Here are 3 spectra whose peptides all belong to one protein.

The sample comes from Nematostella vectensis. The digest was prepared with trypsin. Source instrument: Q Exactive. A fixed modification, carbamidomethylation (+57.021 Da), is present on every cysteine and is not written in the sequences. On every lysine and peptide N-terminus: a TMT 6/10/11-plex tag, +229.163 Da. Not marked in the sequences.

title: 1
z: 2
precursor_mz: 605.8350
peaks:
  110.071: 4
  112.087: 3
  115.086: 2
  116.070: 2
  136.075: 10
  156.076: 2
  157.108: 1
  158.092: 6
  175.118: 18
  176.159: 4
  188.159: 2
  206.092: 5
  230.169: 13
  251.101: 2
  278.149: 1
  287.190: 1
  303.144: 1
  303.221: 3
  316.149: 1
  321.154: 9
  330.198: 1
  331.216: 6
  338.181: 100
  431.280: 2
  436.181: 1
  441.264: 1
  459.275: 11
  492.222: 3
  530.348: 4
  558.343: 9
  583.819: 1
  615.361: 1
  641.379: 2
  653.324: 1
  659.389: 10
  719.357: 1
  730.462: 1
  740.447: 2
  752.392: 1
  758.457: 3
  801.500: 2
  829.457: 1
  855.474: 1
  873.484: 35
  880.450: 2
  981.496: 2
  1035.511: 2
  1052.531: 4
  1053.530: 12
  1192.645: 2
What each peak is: {"175.118": "y1", "338.181": "y2", "653.324": "y5", "752.392": "y6", "880.450": "y7", "331.216": "b1", "459.275": "b2", "558.343": "b3", "659.389": "b4", "758.457": "b5", "873.484": "b6", "157.108": "y1-H2O", "158.092": "y1-NH3", "321.154": "y2-NH3", "436.181": "y3-NH3", "441.264": "b2-H2O", "641.379": "b4-H2O", "740.447": "b5-H2O", "855.474": "b6-H2O", "303.221": "a1", "431.280": "a2", "530.348": "a3", "730.462": "a5", "316.149": "int(TVD)", "112.087": "Imm-R-NH3", "136.075": "Imm-Y", "230.169": "intact tag"}
Leading candidate: TQVTVDYR, probability 99%

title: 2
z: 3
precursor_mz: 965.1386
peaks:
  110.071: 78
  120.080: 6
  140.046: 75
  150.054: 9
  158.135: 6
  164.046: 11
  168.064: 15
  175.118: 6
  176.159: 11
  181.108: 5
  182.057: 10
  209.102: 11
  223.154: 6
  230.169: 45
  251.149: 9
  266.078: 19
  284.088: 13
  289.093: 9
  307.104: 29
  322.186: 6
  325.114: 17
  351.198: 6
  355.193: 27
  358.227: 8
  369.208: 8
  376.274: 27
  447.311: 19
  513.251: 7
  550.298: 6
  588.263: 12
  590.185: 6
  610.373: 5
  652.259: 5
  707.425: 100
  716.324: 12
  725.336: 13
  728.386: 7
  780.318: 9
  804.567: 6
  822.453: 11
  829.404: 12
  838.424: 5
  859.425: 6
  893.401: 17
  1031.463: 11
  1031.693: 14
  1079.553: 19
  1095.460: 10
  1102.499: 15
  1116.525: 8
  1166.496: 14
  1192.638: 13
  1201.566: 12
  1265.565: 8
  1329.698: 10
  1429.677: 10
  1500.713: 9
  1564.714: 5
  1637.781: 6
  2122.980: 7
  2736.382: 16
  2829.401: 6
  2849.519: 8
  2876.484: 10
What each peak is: {"376.274": "y1", "447.311": "y2", "610.373": "y3", "707.425": "y4", "822.453": "y5", "1079.553": "y7", "1192.638": "y8", "1329.698": "y9", "652.259": "b3", "780.318": "b4", "893.401": "b5", "1095.460": "b7", "1166.496": "b8", "1265.565": "b9", "1564.714": "b12", "588.263": "b3-CH4SO", "716.324": "b4-CH4SO", "829.404": "b5-CH4SO", "1031.463": "b7-CH4SO", "1102.499": "b8-CH4SO", "1201.566": "b9-CH4SO", "1429.677": "b11-CH4SO", "1500.713": "b12-CH4SO", "1637.781": "b13-CH4SO", "2122.980": "b17-CH4SO", "322.186": "int(AHL)", "110.071": "Imm-H", "230.169": "intact tag"}
Leading candidate: M(+15.99)CDQISDAVLDAHLEQDPYAK, probability 99%

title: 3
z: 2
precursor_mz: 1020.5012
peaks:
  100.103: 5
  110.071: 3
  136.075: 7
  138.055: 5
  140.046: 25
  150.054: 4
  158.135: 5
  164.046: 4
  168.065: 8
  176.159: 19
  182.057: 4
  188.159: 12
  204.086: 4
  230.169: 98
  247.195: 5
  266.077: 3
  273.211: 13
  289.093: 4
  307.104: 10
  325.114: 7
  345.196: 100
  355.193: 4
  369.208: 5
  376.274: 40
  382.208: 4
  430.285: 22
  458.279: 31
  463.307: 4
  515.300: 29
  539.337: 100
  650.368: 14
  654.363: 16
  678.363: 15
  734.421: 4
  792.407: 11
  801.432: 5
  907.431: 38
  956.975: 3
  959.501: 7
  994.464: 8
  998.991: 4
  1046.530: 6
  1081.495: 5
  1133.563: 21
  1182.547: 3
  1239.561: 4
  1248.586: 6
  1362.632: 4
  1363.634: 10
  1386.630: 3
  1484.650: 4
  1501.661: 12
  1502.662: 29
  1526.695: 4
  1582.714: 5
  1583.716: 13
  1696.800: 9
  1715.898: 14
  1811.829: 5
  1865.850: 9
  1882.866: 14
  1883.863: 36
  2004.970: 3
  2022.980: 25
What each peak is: {"376.274": "y1", "539.337": "y2", "654.363": "y3", "801.432": "y4", "959.501": "y6", "1046.530": "y7", "1133.563": "y8", "1248.586": "y9", "1362.632": "y10", "1582.714": "y12", "345.196": "b1", "458.279": "b2", "515.300": "b3", "678.363": "b4", "792.407": "b5", "907.431": "b6", "994.464": "b7", "1081.495": "b8", "1182.547": "b9", "1239.561": "b10", "1386.630": "b11", "1501.661": "b12", "430.285": "a2", "650.368": "a4", "136.075": "Imm-Y", "230.169": "intact tag"}
Leading candidate: DIGYNDSSTGFDYK, probability 99%

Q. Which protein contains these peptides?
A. S-adenosylmethionine synthase (NEMVEDRAFT_v1g181936, A7RTZ9).

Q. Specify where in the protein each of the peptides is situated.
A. MCDQISDAVLDAHLEQDPYAK (67-87), DIGYNDSSTGFDYK (123-136), TQVTVDYR (216-223).

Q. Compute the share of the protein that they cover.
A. covered=43; length=428 residues; coverage=10%